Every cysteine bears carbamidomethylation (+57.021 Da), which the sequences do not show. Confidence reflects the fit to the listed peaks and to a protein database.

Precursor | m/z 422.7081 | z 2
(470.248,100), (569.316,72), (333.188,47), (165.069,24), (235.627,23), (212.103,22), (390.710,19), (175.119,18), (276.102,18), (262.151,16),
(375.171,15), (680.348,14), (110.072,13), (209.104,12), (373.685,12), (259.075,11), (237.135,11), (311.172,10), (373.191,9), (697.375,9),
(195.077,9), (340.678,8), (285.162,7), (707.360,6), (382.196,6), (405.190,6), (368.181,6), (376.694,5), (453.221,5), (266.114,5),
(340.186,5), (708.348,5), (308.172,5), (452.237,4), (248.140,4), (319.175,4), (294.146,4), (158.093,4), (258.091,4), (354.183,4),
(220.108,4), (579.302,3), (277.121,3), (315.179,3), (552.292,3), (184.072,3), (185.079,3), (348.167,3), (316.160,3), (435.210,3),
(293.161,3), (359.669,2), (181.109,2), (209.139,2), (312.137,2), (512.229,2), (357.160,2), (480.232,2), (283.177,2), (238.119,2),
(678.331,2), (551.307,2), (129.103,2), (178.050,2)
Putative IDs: {"M[+15.9949]QVHASR": "high, 99%"}
Modified residues: oxidation on M1
Chemical formula: C33H57N13O11S
Calculated mass: 843.4021 Da
Precursor error: -0.6 ppm
From protein: Mitochondrial adenyl nucleotide antiporter SLC25A25 (SLC25A25, Q6KCM7)
Position in protein: 214-220
Organism: Homo sapiens
Order not shown by the fragments: none
What each peak is: 110.07 (imm(H)) | 158.09 (y1-NH3) | 175.12 (y1) | 181.11 (int. HA-CO) | 209.10 (int. HA) | 209.14 (int. VH-CO) | 212.10 (b2-CH4SO) | 235.63 (y4++) | 237.14 (int. VH) | 258.09 (b2-H2O) | 259.08 (b2-NH3) | 262.15 (y2) | 276.10 (b2) | 285.16 (y5++) | 308.17 (int. VHA) | 311.17 (b3-CH4SO) | 315.18 (y3-H2O) | 316.16 (y3-NH3) | 333.19 (y3) | 340.19 (y6-H2O++) | 340.68 (y6-NH3++) | 357.16 (b3-H2O) | 375.17 (b3) | 390.71 (p-CH4SO++) | 452.24 (y4-H2O) | 453.22 (y4-NH3) | 470.25 (y4) | 512.23 (b4) | 551.31 (y5-H2O) | 552.29 (y5-NH3) | 569.32 (y5) | 680.35 (y6-NH3) | 697.38 (y6)

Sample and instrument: The sample originates from Homo sapiens. Acquired with HCD fragmentation.